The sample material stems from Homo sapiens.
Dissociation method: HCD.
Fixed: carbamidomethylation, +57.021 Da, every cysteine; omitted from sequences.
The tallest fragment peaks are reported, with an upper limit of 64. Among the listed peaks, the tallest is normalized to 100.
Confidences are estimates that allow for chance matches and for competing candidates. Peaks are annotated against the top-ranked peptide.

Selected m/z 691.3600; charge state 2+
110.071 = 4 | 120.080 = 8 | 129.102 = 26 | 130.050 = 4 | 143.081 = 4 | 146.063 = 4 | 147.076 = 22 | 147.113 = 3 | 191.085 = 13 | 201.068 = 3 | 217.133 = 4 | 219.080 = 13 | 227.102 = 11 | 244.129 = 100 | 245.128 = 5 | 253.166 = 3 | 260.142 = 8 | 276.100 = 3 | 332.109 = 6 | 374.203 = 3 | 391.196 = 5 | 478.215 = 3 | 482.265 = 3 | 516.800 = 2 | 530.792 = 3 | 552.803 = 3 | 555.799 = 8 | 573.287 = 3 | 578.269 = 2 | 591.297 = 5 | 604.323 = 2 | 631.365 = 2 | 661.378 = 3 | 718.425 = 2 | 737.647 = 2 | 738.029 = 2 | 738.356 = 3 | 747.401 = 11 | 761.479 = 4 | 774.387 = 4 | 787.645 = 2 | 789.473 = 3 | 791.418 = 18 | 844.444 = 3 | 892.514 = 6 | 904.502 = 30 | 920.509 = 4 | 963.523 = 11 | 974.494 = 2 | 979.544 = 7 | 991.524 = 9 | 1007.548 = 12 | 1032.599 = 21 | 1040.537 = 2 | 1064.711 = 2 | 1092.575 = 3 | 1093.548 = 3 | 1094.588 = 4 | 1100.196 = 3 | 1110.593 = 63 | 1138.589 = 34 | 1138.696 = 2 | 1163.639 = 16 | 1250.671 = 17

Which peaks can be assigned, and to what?
147.076 y1+ +Q, 244.129 y2+ +P, 391.196 y3+ +F, 791.418 y6+ +RPF, 904.502 y7+ +I, 1032.599 y8+ +K, 516.800 y8++, 1163.639 y9+ +M, 1250.671 y10+ +S, 219.080 b2+ +MS, 478.215 b4+ +MK, 591.297 b5+ +I, 747.401 b6+ +R, 374.203 b6++, 844.444 b7+ +P, 991.524 b8+ +F, 1138.589 b9+ +F, 130.050 y1-NH3+, 227.102 y2-NH3+, 774.387 y6-NH3+, 201.068 b2-H2O+, 332.109 b3-H2O+, 573.287 b5-H2O+, 974.494 b8-NH3+, 191.085 a2+, 963.523 a8+, 1110.593 a9+, 217.133 PF-CO internal, 245.128 PF internal, 260.142 MK internal, 120.080 imm. F

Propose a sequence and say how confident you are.
MSMKIRPFFPQ (prob. 0.99)

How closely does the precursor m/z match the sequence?
Theory gives m/z 691.3596; the error is then +0.6 ppm.

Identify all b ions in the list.
b2, b4, b5, b6, b7, b8 and b9.